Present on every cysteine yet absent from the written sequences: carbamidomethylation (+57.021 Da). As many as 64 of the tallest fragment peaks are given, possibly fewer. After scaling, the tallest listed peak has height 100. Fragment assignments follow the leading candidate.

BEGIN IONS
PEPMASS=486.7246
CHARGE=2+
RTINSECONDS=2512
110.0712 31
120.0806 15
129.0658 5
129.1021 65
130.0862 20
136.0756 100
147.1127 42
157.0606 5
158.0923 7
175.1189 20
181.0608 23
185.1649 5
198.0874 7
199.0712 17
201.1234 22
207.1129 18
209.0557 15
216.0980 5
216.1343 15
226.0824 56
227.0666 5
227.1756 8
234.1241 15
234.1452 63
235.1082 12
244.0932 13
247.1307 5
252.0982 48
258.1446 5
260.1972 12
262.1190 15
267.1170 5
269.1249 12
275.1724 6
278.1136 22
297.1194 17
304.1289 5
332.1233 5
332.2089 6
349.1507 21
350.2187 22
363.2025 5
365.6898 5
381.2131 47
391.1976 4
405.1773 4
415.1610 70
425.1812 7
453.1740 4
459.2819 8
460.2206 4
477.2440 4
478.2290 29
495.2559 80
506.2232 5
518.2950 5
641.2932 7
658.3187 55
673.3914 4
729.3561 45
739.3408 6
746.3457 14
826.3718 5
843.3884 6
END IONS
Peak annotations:
147.1127 → y(1) +K
234.1452 → y(2) +S
381.2131 → y(3) +F
495.2559 → y(4) +N
658.3187 → y(5) +Y
729.3561 → y(6) +A
244.0932 → b(2) +EN
129.1021 → y(1)-H2O
130.0862 → y(1)-NH3
216.1343 → y(2)-H2O
363.2025 → y(3)-H2O
477.2440 → y(4)-H2O
478.2290 → y(4)-NH3
641.2932 → y(5)-NH3
826.3718 → y(7)-NH3
226.0824 → b(2)-H2O
227.0666 → b(2)-NH3
297.1194 → b(3)-H2O
216.0980 → a(2)
207.1129 → int AY-CO
234.1241 → int NF-CO
235.1082 → int AY
262.1190 → int NF
278.1136 → int YN
349.1507 → int NAY
425.1812 → int YNF
120.0806 → imm. F
136.0756 → imm. Y
Peptide matches:
* ENAYNFSK (almost certain, 99%)
Modifications: none
Elemental formula: C43H61N11O15
Precursor mass error: -0.2 ppm
Intensity explained: 65%
Bond coverage: 6 of 7
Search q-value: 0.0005
Taxon: Dehalobacter restrictus
Precursor neutral mass: 971.435 Da

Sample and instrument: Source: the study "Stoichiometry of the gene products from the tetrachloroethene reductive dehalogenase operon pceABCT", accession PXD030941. Sample source (organism): Dehalobacter restrictus. Protease: trypsin. Fragment spectra were generated by HCD and measured on Orbitrap Exploris 480.